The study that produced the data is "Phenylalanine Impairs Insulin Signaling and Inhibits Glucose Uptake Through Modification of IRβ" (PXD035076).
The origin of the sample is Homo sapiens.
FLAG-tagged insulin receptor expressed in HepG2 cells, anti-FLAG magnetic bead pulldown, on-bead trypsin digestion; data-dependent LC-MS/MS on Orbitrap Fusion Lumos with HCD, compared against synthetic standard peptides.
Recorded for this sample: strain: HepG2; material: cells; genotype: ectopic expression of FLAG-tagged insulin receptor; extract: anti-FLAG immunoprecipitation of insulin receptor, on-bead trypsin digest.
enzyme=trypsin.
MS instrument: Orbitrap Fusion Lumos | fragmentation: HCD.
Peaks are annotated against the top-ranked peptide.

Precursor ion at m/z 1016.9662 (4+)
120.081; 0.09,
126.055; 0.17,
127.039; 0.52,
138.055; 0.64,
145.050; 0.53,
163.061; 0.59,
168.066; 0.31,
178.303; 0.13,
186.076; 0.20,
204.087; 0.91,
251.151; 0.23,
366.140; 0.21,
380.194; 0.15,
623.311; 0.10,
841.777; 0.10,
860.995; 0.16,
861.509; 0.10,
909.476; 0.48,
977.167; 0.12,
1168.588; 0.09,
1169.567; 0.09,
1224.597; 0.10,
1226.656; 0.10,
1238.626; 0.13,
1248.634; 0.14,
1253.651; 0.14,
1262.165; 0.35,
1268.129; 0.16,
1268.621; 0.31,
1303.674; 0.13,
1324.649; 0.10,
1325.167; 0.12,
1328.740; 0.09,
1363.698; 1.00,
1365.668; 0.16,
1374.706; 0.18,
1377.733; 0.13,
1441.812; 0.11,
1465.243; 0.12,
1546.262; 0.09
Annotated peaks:
m/z 120.081: F immonium
m/z 138.055: HexNAc fragment oxonium
m/z 168.066: HexNAc-2H2O oxonium
m/z 186.076: HexNAc-H2O oxonium
m/z 204.087: HexNAc oxonium
m/z 251.151: b2
m/z 366.140: HexHexNAc oxonium
m/z 380.194: b3
m/z 841.777: Y0^3
m/z 909.476: Y1^3
m/z 977.167: Y2^3
m/z 1262.165: Y0^2
m/z 1328.740: y11
m/z 1363.698: Y1^2
m/z 1441.812: y12
m/z 1465.243: Y2^2
m/z 1546.262: Y3^2
ID: LHELEN[Glycan:HexNAc2Hex7]C[Carbamidomethyl]SVIEGHLQILLMFK via the M+1 peak
Conf.: 90%
Mods: an N-glycan of composition HexNAc2Hex7 on N6 and carbamidomethylation on C7; Chemical formula: C171H279N31O77S2; Theoretical neutral mass: 4062.8311 Da; Explained intensity: 54%; Bonds covered: 4 of 20; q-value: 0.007; Species: Homo sapiens; Measured neutral mass: 4063.836 Da (M+1 peak); Residues the ladder does not order: L1-H2, L4-V9, E11-K21